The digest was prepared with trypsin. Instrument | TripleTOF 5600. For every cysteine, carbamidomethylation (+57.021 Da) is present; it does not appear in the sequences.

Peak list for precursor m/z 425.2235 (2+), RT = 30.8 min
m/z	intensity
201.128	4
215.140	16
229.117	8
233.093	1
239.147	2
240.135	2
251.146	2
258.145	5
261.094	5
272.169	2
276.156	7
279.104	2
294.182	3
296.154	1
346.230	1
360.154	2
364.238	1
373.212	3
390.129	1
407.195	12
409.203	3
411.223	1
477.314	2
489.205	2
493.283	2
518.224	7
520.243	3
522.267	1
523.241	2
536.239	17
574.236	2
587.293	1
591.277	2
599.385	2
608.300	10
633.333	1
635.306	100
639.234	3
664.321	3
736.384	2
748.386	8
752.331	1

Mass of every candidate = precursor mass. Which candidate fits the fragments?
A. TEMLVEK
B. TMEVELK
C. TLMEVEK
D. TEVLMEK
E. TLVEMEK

Choice E, TLVEMEK.

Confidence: 99%
Fragment matches:
635.306 y5
536.239 y4
215.140 b2
407.195 y3
748.386 y6
229.117 internal VE
518.224 y4-H2O
276.156 y2
258.145 y2-H2O
489.205 internal VEME